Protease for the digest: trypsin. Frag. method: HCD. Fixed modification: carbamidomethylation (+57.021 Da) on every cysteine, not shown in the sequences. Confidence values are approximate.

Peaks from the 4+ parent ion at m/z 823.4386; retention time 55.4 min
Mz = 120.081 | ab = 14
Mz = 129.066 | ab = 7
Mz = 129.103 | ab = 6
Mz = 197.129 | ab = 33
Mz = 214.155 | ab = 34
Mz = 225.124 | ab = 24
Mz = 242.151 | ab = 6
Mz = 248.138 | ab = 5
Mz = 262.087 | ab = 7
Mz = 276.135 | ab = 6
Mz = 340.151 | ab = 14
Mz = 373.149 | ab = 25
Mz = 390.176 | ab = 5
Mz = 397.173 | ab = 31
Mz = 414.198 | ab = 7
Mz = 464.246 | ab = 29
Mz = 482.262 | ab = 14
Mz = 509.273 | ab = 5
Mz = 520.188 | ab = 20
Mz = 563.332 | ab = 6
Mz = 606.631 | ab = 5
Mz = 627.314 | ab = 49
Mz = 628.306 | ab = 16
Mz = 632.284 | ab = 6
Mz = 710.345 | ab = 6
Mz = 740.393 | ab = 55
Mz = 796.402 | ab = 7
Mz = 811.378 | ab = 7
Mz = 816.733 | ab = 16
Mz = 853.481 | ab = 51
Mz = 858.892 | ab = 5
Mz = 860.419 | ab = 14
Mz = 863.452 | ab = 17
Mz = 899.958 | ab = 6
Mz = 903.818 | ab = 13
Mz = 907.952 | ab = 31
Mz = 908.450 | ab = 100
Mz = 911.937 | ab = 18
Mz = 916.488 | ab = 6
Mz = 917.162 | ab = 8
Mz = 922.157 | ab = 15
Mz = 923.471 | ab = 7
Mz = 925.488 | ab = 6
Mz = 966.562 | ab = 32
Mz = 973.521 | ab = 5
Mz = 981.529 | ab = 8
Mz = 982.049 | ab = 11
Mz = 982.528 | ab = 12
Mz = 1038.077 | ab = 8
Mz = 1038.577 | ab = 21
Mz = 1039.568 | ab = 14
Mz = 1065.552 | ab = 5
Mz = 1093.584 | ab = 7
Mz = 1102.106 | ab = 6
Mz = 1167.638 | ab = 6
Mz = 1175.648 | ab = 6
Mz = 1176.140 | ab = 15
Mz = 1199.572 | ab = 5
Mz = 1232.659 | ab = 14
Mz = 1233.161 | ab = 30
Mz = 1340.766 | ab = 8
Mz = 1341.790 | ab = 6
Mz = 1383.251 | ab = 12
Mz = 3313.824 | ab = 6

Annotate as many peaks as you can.
740.393 = y6; 853.481 = y7; 627.314 = y5; 214.155 = a2; 966.562 = y8; 397.173 = b4-NH3; 1233.161 = y20(2+) M+1; 464.246 = y4; 225.124 = b2-NH3; 911.937 = b17(2+); 1176.140 = y19(2+) M+1; 922.157 = y24(3+); 340.151 = b3-NH3; 1232.659 = y20(2+); 120.081 = imm F; 981.529 = y16(2+); 1038.077 = y17(2+); 1340.766 = y11; 923.471 = b10-H2O; 1093.584 = y18-NH3(2+); 414.198 = b4; 1102.106 = y18(2+); 242.151 = b2; 276.135 = int(FQ); 1175.648 = y19(2+); 710.345 = b8-H2O; 509.273 = b5-H2O; 1199.572 = b12-NH3; 248.138 = int(FQ-CO); 390.176 = int(NFQ)

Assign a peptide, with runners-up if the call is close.
QIDGIGSGVNFQLNNQHKFNILILYSTTR (confidence 0.99)

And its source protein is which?
F-box only protein 4 (FBXO4, Q9UKT5), residues 213 to 241.

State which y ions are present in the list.
y4, y5, y6, y7, y8, y11, y16, y17, y18, y19, y20 and y24.

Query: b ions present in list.
b2, b4 and b17.